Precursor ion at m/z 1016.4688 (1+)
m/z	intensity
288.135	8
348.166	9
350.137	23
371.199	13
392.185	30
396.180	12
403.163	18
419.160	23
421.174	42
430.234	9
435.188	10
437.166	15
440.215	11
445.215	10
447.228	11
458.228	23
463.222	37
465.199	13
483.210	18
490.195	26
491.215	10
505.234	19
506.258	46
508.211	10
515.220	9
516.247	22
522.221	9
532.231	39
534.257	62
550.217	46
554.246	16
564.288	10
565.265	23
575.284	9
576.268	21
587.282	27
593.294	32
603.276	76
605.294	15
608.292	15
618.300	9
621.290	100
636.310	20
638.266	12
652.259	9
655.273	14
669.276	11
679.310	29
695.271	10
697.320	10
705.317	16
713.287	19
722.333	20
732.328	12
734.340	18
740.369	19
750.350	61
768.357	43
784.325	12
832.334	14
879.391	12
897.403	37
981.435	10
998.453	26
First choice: ALYDASFET
Match probability: 99%
Theoretical neutral mass: 1015.4498 Da; Error: +11.5 ppm; Share of listed intensity explained: 55%; Cleavages seen: 7 of 8; Protein match: Destrin (DSTN, P60981); Organism: Homo sapiens; Neutral mass: 1015.462 Da
Matched peaks: 396.180 y3, 483.210 y4, 554.246 y5, 669.276 y6, 832.334 y7, 463.222 b4, 534.257 b5, 621.290 b6, 768.357 b7, 897.403 b8, 465.199 y4-H2O, 445.215 b4-H2O, 516.247 b5-H2O, 603.276 b6-H2O, 750.350 b7-H2O, 879.391 b8-H2O, 506.258 a5, 593.294 a6, 740.369 a7, 998.453 parent-H2O, 350.137 int(YDA), 392.185 int(LYD), 421.174 int(DASF), 435.188 int(ASFE), 437.166 int(YDAS)

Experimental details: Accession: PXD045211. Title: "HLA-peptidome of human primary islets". Organism of origin: Homo sapiens. Recorded for this sample: material: pancreatic islets; clinical group: non-diabetic donor; treatment: none (untreated); extract: HLA class I-bound peptides (W6/32 immunoprecipitation). Keep in mind that nobody digested this sample with a protease before measuring it. These spectra were measured on timsTOF SCP.